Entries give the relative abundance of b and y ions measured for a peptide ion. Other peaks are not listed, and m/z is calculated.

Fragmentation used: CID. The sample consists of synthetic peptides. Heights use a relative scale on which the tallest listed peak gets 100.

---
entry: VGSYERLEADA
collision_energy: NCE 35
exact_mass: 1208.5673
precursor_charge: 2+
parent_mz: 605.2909
mz: [560.767, 934.463, 1005.500, 503.254, 467.735, 518.246, 805.420, 555.757, 803.389, 674.347, 205.082, 527.246, 1053.485, 276.119, 692.336, 483.730, 966.453, 1110.506, 405.162, 536.235, 244.129]
intensity: [100, 32, 19, 13, 9, 9, 9, 8, 8, 7, 6, 6, 6, 5, 5, 4, 4, 4, 3, 3, 1]
annotation: ["b10++", "b8", "b9", "b9++", "b8++", "y5", "b7", "y10++", "y7", "y6", "y2", "y9++", "y9", "y3", "b6", "y8++", "y8", "y10", "y4", "b5", "b3"]

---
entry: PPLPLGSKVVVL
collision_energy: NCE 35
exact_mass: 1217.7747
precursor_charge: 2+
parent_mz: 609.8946
mz: [494.813, 988.619, 544.347, 889.551, 662.387, 911.592, 308.197, 518.334, 790.482, 445.279, 231.170, 575.355, 456.300, 644.434, 405.250, 512.842, 557.402, 561.368, 701.456, 1024.677, 814.540, 1087.687, 1121.729]
intensity: [100, 58, 53, 53, 47, 44, 42, 37, 37, 26, 14, 14, 12, 12, 5, 5, 5, 5, 5, 5, 2, 2, 2]
annotation: ["b10++", "b10", "b11++", "b9", "b7", "y9", "b3", "b5", "b8", "b9++", "y2", "b6", "y9++", "y6", "b4", "y10++", "y5", "y11++", "y7", "y10", "y8", "b11", "y11"]

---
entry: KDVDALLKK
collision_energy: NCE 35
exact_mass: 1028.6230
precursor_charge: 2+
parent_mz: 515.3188
mz: [901.535, 883.525, 572.413, 755.430, 786.508, 458.225, 451.271, 687.440, 642.346, 275.208, 501.376, 244.129, 388.292, 343.198, 147.113, 393.758, 529.262, 442.266, 344.224]
intensity: [100, 59, 50, 50, 40, 39, 22, 19, 14, 11, 11, 10, 9, 7, 4, 4, 4, 3, 2]
annotation: ["y8", "b8", "y5", "b7", "y7", "b4", "y8++", "y6", "b6", "y2", "y4", "b2", "y3", "b3", "y1", "y7++", "b5", "b8++", "y6++"]

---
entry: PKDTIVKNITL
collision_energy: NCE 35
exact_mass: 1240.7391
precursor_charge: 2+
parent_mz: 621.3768
mz: [555.314, 654.382, 505.306, 687.440, 1016.599, 1009.604, 588.372, 901.572, 572.850, 782.477, 226.155, 233.150, 442.230, 800.524, 341.182, 448.764, 896.520, 460.277, 1110.652]
intensity: [100, 37, 28, 28, 28, 25, 21, 12, 10, 10, 9, 9, 9, 8, 7, 3, 3, 2, 1]
annotation: ["b5", "b6", "b9++", "y6", "y9", "b9", "y5", "y8", "y10++", "b7", "b2", "y2", "b4", "y7", "b3", "b8++", "b8", "y4", "b10"]

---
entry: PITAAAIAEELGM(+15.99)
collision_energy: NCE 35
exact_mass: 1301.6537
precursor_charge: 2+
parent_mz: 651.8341
mz: [665.281, 638.387, 525.303, 709.424, 594.244, 778.365, 838.467, 1080.594, 465.201, 967.509, 336.159, 849.402, 1137.615, 223.075, 920.439, 454.266, 312.192, 383.229, 991.477]
intensity: [100, 90, 19, 17, 16, 16, 16, 12, 11, 7, 6, 5, 5, 4, 4, 3, 2, 2, 2]
annotation: ["y6", "b7", "b6", "b8", "y5", "y7", "b9", "b11", "y4", "b10", "y3", "y8", "b12", "y2", "y9", "b5", "b3", "b4", "y10"]

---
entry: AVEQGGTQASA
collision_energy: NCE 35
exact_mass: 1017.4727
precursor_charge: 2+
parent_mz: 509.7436
mz: [842.400, 428.214, 477.230, 591.273, 771.363, 719.332, 643.305, 376.183, 177.087, 300.155, 248.124, 929.432, 485.235, 542.257, 171.113, 534.252, 848.374]
intensity: [100, 63, 58, 58, 54, 50, 42, 38, 29, 25, 21, 21, 17, 17, 8, 8, 4]
annotation: ["b9", "b4", "y5", "y7", "b8", "y8", "b7", "y4", "y2", "b3", "y3", "b10", "b5", "b6", "b2", "y6", "y9"]

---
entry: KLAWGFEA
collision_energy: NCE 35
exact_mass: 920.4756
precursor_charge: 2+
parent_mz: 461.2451
mz: [832.435, 416.721, 703.393, 499.303, 609.267, 313.223, 423.187, 219.098, 680.304, 556.324, 242.186, 352.200, 366.166, 278.666, 793.388]
intensity: [100, 95, 57, 56, 46, 43, 32, 17, 14, 13, 9, 9, 9, 1, 1]
annotation: ["b7", "b7++", "b6", "b4", "y5", "b3", "y4", "y2", "y6", "b5", "b2", "b6++", "y3", "b5++", "y7"]

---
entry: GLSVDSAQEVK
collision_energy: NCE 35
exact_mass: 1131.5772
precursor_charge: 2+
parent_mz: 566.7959
mz: [776.378, 962.479, 481.743, 661.352, 472.240, 986.479, 875.447, 503.282, 357.213, 375.224, 258.145, 574.320, 758.368, 246.181, 887.411, 630.309, 171.113, 538.285, 559.272]
intensity: [100, 49, 35, 30, 27, 24, 23, 13, 12, 11, 10, 10, 10, 7, 7, 6, 5, 2, 2]
annotation: ["y7", "y9", "y9++", "y6", "b5", "b10", "y8", "y4", "b4", "y3", "b3", "y5", "b8", "y2", "b9", "b7", "b2", "y10++", "b6"]

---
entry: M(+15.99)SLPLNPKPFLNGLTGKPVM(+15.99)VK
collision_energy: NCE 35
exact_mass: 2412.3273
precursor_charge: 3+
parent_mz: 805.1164
mz: [1033.595, 871.505, 348.159, 769.391, 774.454, 928.527, 875.502, 589.338, 758.931, 672.339, 985.069, 1134.118, 235.075, 822.979, 1045.607, 1090.137, 438.255, 523.307, 580.329, 713.382, 717.433, 1084.584]
intensity: [100, 27, 9, 9, 9, 9, 8, 7, 6, 3, 3, 3, 2, 2, 2, 2, 1, 1, 1, 1, 1, 1]
annotation: ["y19++", "y16++", "b3", "b7", "y7", "y17++", "y8", "y5", "y14++", "b6", "y18++", "b21++", "b2", "y15++", "y10", "y20++", "y8++", "y10++", "y11++", "b13++", "y6", "b20++"]

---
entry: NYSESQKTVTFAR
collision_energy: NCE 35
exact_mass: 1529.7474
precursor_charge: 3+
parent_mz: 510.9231
mz: [627.328, 494.272, 278.114, 583.812, 475.775, 709.279, 469.714, 393.224, 593.341, 581.220, 175.119, 411.745, 419.190, 519.249, 643.307, 694.388, 246.156, 347.698, 365.146, 569.772]
intensity: [100, 29, 11, 7, 6, 6, 5, 4, 4, 3, 2, 2, 2, 2, 2, 2, 1, 1, 1, 1]
annotation: ["y11++", "y4", "b2", "y10++", "y8++", "b6", "b8++", "y3", "y5", "b5", "y1", "y7++", "b7++", "b9++", "b11++", "y6", "y2", "y6++", "b3", "b10++"]

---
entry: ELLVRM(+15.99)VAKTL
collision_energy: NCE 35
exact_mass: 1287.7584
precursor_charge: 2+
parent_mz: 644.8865
mz: [579.339, 928.528, 580.365, 1056.623, 857.491, 528.815, 233.150, 361.245, 523.823, 432.282, 531.350, 611.388, 758.423, 834.487, 933.555, 243.134, 356.218, 417.747, 429.249, 464.768, 467.281, 1046.639, 455.286]
intensity: [100, 100, 78, 53, 33, 31, 16, 13, 11, 9, 9, 9, 9, 9, 9, 7, 7, 4, 4, 4, 4, 4, 2]
annotation: ["b10++", "b8", "y10++", "b9", "b7", "b9++", "y2", "y3", "y9++", "y4", "y5", "b5", "b6", "y7", "y8", "b2", "b3", "y7++", "b7++", "b8++", "y8++", "y9", "b4"]

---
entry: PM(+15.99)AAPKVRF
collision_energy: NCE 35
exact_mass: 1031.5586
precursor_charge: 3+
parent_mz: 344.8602
mz: [323.705, 421.256, 468.260, 394.742, 322.187, 387.170, 166.086, 484.222, 434.247, 245.095, 306.662, 359.224, 549.351, 316.133, 646.404]
intensity: [100, 18, 14, 8, 7, 7, 4, 4, 3, 2, 2, 2, 2, 1, 1]
annotation: ["y5++", "y3", "y8++", "y7++", "y2", "b4", "y1", "b5", "b8++", "b2", "b6++", "y6++", "y4", "b3", "y5"]

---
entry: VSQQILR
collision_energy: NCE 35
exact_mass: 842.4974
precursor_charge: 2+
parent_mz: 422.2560
mz: [329.206, 657.404, 529.346, 372.722, 288.203, 175.119, 744.436, 401.287, 187.108, 669.393, 556.309, 443.225, 315.166]
intensity: [100, 88, 79, 73, 51, 49, 49, 44, 29, 23, 19, 13, 5]
annotation: ["y5++", "y5", "y4", "y6++", "y2", "y1", "y6", "y3", "b2", "b6", "b5", "b4", "b3"]

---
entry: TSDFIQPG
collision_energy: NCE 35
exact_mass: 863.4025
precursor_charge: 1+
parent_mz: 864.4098
mz: [692.325, 789.378, 564.266, 301.151, 451.182, 676.330, 414.235, 561.303]
intensity: [100, 24, 16, 3, 3, 3, 1, 1]
annotation: ["b6", "b7", "b5", "y3", "b4", "y6", "y4", "y5"]